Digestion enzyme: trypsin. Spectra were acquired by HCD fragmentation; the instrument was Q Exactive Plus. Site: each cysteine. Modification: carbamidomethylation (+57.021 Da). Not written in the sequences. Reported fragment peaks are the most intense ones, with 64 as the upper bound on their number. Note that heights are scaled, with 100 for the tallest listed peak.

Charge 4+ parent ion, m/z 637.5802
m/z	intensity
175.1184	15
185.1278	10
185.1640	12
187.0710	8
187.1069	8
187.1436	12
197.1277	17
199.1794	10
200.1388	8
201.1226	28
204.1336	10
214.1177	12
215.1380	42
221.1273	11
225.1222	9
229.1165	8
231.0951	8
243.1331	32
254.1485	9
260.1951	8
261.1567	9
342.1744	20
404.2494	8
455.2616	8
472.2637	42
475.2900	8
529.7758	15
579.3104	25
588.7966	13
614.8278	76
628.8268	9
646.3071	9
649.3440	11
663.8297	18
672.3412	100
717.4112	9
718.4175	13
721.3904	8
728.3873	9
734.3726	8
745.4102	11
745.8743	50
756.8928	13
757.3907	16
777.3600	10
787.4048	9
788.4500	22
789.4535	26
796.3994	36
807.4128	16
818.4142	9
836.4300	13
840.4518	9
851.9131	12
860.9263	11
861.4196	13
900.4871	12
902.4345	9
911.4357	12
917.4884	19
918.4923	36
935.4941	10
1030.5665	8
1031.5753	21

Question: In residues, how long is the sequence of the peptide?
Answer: Its length is 23 residues.

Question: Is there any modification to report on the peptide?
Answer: The answer is no.

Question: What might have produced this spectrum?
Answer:
#1 VNQIGTLTETFDAVDLAHRAGYR (0.99)

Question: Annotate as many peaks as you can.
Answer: 672.3412 [y12++]; 614.8278 [y11++]; 745.8743 [y13++]; 472.2637 [y8++]; 215.1380 [internal TL]; 796.3994 [y14++]; 201.1226 [internal DL-CO]; 579.3104 [y10++]; 342.1744 [b3]; 663.8297 [y12-NH3++]; 197.1277 [internal TL-H2O]; 175.1184 [y1]; 529.7758 [y9++]; 911.4357 [y16++]; 214.1177 [b2]; 851.9131 [y15-H2O++]; 187.1436 [internal TL-CO]; 860.9263 [y15++]; 185.1278 [internal LA]; 902.4345 [y16-H2O++]; 231.0951 [internal TE]; 455.2616 [b4]; 187.0710 [internal DA]; 229.1165 [internal DL]

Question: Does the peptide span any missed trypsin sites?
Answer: The missed-cleavage count is 1, with no cut after R19.

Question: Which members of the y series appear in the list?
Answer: y1, y8, y9, y10, y11, y12, y13, y14, y15 and y16.